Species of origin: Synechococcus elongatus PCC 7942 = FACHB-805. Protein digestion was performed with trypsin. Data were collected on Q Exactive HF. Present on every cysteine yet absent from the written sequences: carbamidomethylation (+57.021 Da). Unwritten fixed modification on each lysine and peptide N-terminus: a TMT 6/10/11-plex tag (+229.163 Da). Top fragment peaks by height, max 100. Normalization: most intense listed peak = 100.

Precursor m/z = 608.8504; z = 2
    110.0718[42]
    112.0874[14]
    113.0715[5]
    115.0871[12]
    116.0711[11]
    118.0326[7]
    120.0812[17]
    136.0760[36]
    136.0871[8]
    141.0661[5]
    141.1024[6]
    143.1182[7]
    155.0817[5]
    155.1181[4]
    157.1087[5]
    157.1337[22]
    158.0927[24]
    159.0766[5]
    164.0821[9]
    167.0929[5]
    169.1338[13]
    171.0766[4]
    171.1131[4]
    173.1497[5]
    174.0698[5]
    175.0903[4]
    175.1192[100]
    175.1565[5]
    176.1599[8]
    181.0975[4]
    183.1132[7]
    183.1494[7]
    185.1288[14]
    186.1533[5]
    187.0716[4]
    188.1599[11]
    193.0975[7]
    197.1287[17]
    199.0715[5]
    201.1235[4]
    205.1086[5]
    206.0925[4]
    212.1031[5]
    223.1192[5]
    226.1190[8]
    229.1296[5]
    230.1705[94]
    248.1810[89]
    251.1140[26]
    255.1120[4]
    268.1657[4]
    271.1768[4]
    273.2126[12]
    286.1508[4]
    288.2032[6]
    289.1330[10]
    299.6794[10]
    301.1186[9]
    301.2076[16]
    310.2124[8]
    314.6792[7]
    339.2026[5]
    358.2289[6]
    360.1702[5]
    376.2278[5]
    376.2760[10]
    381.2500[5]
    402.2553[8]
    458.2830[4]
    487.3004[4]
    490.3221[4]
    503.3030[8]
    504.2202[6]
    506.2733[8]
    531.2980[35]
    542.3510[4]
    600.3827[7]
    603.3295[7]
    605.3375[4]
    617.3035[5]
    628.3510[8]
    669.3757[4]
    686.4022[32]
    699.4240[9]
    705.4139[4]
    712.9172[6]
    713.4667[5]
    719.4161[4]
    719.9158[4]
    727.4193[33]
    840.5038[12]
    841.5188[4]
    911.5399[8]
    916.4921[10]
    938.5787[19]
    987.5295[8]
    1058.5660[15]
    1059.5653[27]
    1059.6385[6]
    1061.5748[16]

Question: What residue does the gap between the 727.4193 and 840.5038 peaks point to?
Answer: A gap of 113.0845 fits leucine or isoleucine (L/I), residue mass 113.0841.

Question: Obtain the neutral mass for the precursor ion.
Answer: 1215.686 Da, calculated as (m/z − 1.00728) × 2.

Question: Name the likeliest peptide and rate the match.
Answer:
  ATEPVLAMR: very strong

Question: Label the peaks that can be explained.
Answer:
ion	m/z
y1	175.1192
y6	686.4022
y8	916.4921
b1	301.2076
b2	402.2553
b3	531.2980
b4	628.3510
b5	727.4193
b6	840.5038
b7	911.5399
y1-H2O	157.1087
y1-NH3	158.0927
y2-NH3	289.1330
y3-NH3	360.1702
y6-NH3	669.3757
a1	273.2126
a3	503.3030
a5	699.4240
PVL internal	310.2124
PVLA internal	381.2500
immonium R-NH3	112.0874
cleaved tag	230.1705